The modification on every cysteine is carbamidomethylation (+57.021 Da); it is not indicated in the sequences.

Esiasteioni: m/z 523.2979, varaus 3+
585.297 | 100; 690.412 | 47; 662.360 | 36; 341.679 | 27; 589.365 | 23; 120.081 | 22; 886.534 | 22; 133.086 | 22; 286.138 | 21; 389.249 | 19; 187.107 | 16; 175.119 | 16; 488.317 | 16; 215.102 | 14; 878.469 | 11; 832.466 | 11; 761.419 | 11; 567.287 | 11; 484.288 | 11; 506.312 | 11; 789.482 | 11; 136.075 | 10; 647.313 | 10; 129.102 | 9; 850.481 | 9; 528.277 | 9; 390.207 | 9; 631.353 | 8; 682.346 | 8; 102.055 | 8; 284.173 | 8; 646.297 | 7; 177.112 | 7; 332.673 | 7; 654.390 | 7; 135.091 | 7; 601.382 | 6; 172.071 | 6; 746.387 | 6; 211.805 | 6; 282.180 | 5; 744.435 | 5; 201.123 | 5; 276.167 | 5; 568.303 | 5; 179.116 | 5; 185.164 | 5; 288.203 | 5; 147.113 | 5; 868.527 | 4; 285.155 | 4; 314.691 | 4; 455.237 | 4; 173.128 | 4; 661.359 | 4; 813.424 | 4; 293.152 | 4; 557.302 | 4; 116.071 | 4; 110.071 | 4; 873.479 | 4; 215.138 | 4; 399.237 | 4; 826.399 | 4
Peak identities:
mz,ion
175.119,y1 +R
276.167,y2 +T
389.249,y3 +L
488.317,y4 +V
589.365,y5 +T
690.412,y6 +T
789.482,y7 +V
886.534,y8 +P
399.237,b3 +RLE
528.277,b4 +E
585.297,b5 +G
293.152,b5++
682.346,b6 +P
341.679,b6++
390.207,b7++ +P
878.469,b8 +V
868.527,y8-H2O
567.287,b5-H2O
332.673,b6-H2O++
557.302,a5
850.481,a8
173.128,int(VT-CO)
201.123,int(VT)
215.138,int(LT)
102.055,E immonium
ID: RLEEGPPVTTVLTR [almost certain, 99%]
Modified residues: none | Calculated monoisotopic mass: 1566.8730 Da | Peptide ends: one end was not made by the enzyme

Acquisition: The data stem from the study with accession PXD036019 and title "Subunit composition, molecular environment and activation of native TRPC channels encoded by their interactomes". Species listed for the study: Mus musculus and Rattus norvegicus. The study characterises the subunit composition and interactomes of native TRPC channel complexes in rodent brain by affinity purification of solubilised plasma membrane fractions with TRPC isoform-specific antibodies, followed by LC-MS/MS. Purifications from rat and mouse brain use different detergents, and purifications from TRPC knockout mouse brains serve as specificity controls. The sample: material: brain plasma membrane-enriched fraction; genotype: TRPC1 knockout; treatment: affinity purification with anti-TRPC1 antibodies (1A+1B); extract: solubilised in ComplexioLyte CL-91. The protease used was trypsin.